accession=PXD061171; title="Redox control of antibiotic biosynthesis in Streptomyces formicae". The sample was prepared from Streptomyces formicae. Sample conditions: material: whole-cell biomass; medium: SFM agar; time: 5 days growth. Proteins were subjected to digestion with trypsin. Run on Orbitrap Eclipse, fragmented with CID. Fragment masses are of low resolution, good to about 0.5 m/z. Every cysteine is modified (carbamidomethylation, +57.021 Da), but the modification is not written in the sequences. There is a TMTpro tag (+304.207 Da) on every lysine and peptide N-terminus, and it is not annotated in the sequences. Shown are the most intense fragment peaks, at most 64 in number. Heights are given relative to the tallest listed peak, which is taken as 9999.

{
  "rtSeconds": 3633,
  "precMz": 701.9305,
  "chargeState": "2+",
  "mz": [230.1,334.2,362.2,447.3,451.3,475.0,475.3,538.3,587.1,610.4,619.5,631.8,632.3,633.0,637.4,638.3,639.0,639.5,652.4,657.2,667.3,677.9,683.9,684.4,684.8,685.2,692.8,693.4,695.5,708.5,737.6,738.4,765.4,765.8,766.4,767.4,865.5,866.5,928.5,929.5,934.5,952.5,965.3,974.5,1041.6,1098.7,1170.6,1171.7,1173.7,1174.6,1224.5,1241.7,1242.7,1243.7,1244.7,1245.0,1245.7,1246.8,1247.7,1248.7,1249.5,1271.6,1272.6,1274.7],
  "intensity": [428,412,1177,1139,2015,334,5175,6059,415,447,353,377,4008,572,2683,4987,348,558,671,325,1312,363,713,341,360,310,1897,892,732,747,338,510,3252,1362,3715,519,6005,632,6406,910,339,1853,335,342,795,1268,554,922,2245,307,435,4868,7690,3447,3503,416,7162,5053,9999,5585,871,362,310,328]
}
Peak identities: 451.3 y1+ +K | 538.3 y2+ +S | 637.4 y3+ +V | 708.5 y4+ +A | 765.4 y5+ +G | 928.5 y6+ +Y | 1041.6 y7+ +I | 362.2 b1+ +G | 475.3 b2+ +I | 638.3 b3+ +Y | 695.5 b4+ +G | 766.4 b5+ +A | 865.5 b6+ +V | 952.5 b7+ +S | 934.5 b7-H2O+ | 334.2 a1+ | 447.3 a2+ | 610.4 a3+ | 667.3 a4+ | 738.4 a5+ | 692.8 precursor-H2O++ | 767.4 b5+ 13C | 866.5 b6+ 13C | 929.5 y6+ 13C
Leading candidate: GIYGAVSK (secure, 99%)
Molecular formula: C52[13C]14H109N11[15N]4O17
Calculated monoisotopic mass: 1401.8477 Da
Precursor mass error: -0.9 ppm
Explained intensity: 44%
Bonds covered: 7 of 7
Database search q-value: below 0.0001
Taxon: Streptomyces formicae
Observed mass: 1401.846 Da
Order not fixed by the main ion series: none